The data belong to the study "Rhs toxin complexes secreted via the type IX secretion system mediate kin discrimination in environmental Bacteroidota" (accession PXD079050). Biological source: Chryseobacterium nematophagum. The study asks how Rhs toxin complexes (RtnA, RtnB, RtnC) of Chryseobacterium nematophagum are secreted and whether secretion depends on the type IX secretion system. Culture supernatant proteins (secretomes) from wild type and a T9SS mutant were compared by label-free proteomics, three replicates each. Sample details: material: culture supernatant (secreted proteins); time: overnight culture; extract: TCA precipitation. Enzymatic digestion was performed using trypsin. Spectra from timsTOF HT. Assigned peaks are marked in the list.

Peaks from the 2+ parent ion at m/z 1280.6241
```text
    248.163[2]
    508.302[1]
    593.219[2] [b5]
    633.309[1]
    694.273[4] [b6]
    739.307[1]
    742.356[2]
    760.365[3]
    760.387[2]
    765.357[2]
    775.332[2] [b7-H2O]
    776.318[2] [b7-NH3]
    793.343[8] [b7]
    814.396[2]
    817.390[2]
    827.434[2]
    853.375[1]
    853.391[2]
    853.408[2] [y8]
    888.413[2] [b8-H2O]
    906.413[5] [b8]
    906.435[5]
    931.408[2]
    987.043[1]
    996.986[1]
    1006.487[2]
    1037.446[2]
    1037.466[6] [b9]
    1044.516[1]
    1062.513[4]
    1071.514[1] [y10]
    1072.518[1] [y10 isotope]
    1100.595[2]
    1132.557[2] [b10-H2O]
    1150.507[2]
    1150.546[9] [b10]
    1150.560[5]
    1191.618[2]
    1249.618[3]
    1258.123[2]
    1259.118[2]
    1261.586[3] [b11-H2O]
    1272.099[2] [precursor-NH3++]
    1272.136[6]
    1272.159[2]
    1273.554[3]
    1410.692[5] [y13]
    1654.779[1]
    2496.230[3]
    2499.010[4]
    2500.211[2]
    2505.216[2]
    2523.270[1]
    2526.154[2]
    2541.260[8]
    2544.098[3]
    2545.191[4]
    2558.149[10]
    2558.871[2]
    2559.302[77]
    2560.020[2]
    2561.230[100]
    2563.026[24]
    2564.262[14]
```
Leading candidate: M(ox)QTTDTVLMIEPIAFGYNAETAK
Confidence: 0.90
Mods: oxidation on M1
Chemical formula: C112H178N26O38S2
Theoretical neutral mass: 2559.2237 Da
Cleavages seen: 8 of 22
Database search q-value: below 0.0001
Measured neutral mass: 2559.234 Da
Stretches of unproven order: M1-D5, E11-I13, A14-F15, G16-K23